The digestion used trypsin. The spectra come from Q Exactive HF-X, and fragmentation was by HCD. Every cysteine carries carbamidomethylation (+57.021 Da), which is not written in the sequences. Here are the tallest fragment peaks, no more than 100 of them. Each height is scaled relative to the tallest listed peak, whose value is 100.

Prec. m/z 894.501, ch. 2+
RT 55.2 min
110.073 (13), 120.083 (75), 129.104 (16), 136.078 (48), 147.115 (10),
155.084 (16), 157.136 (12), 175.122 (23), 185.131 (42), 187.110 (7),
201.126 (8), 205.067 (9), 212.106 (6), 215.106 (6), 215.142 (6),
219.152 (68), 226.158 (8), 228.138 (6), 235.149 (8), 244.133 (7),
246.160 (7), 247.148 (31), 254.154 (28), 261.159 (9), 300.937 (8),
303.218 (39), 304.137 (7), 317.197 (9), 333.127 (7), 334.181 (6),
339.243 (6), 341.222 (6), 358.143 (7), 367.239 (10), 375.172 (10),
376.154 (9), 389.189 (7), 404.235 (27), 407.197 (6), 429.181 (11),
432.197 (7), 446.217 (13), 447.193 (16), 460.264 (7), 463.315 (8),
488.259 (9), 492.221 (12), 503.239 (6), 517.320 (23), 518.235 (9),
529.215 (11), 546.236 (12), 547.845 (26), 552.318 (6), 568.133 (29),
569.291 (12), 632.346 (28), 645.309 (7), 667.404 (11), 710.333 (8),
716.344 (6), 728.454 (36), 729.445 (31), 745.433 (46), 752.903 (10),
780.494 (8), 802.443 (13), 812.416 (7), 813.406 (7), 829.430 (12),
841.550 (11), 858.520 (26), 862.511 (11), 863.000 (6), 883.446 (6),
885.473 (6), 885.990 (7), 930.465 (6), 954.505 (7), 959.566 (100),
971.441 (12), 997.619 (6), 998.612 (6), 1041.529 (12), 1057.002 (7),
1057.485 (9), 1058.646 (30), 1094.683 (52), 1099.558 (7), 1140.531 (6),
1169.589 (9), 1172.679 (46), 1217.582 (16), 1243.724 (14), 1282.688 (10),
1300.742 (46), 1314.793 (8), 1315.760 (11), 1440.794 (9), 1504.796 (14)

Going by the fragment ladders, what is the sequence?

Taking the precursor at m/z 894.501 with its charge of 2+, we get a neutral mass of 1786.987 Da.

y series | from C-terminus | start H2O + H+ (19.018):
y1 175.122: +156.104 = R
y2 246.160: +71.038 = A
y3 317.197: +71.037 = A
y4 404.235: +87.038 = S
y5 517.320: +113.085 = L/I
y6 632.346: +115.026 = D
y7 745.433: +113.087 = L/I
y8 858.520: +113.087 = L/I
y9 959.566: +101.046 = T
y10 1058.646: +99.080 = V
y11 1172.679: +114.033 = N
y12 1243.724: +71.045 = A
y13 1300.742: +57.018 = G
y15 1504.796: +204.054 = a gap that fits G + M(+15.99) (order open)
From the last y ion to the intact peptide (MH+): 283.20 = a stretch that the mass alone does not identify

b series, reading in from the N-terminus, initial value a proton (1.007):
b2 185.131: +184.124 = a gap that fits A + L/I (order open)
b ion 341.222: +156.091 = a gap that fits R, or G + V (order open)
b ion 488.259: +147.037 = M(+15.99)
b ion 829.430: +341.171 = a stretch that the mass alone does not identify

Across the two ladders, b 185.131 to the complement of y 1504.796: 99.07 = V
Across the two ladders, b 341.222 to the complement of y 1504.796: 57.02 = G

These singly charged ions give only part of the sequence: [184.124]VGM(+15.99)GANVTLLDLSAAR. L = Leu or Ile.

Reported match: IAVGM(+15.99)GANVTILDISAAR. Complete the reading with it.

IA accounts for the 184.124 gap (calc. 184.121).
The peptide's calculated mass is 1786.961 Da.

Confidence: 99%
Fragment ions:
| m/z | ion |
|---|---|
| 175.122 | y1 |
| 246.160 | y2 |
| 317.197 | y3 |
| 404.235 | y4 |
| 517.320 | y5 |
| 632.346 | y6 |
| 745.433 | y7 |
| 858.520 | y8 |
| 959.566 | y9 |
| 1058.646 | y10 |
| 1172.679 | y11 |
| 1243.724 | y12 |
| 1300.742 | y13 |
| 1504.796 | y15 |
| 752.903 | y15²⁺ |
| 802.443 | y16²⁺ |
| 185.131 | b2 |
| 341.222 | b4 |
| 488.259 | b5 |
| 829.430 | b9 |
| 1440.794 | y15-CH4SO |
| 812.416 | b9-NH3 |
| 157.136 | a2 |
| 460.264 | a5 |
| 885.990 | parent-NH3²⁺ |
| 228.138 | internal AVG |
| 304.137 | internal VGM(+15.99) |
| 333.127 | internal GM(+15.99)GA |
| 375.172 | internal AVGM(+15.99) |